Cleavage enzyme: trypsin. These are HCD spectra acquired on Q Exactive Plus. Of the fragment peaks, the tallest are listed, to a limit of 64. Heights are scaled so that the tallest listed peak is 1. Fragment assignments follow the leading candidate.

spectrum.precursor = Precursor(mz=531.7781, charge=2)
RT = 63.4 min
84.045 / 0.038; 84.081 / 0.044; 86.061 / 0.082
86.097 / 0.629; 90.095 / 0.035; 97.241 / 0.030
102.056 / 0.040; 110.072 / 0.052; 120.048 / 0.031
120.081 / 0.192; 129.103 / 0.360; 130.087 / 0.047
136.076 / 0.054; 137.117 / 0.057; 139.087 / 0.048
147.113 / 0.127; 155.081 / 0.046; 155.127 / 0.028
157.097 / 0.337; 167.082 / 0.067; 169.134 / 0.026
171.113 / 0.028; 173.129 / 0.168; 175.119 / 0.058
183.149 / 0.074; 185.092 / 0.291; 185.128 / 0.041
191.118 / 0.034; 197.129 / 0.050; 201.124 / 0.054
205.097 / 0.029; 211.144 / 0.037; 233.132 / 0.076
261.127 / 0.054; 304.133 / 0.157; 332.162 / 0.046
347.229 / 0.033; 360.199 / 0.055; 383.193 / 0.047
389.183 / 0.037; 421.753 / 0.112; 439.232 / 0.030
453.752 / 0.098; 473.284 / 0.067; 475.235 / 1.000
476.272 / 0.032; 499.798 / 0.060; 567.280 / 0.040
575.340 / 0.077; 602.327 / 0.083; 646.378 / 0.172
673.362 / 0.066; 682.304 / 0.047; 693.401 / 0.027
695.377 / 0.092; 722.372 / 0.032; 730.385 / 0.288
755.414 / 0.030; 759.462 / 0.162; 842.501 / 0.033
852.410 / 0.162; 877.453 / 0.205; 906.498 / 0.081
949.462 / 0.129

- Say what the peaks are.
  {"475.235": "y8 2+", "86.097": "imm L/I", "129.103": "y1-H2O", "852.410": "y7", "949.462": "y8", "147.113": "y1", "183.149": "a2", "136.076": "imm Y", "383.193": "int. PGID", "130.087": "y1-NH3", "682.304": "y5", "84.081": "imm K-NH3", "102.056": "imm E", "567.280": "y4", "84.045": "imm E-H2O", "211.144": "b2"}

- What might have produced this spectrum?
  IPGIDQYEK (confident, 99%)
Probable co-eluting peptide: GVM[Oxidation]LAVETVK [z=2] - b2 157.097, b3 304.133, y3 347.229, y4 476.272, y5 575.340, y6 646.378, y7 759.462, y8 906.498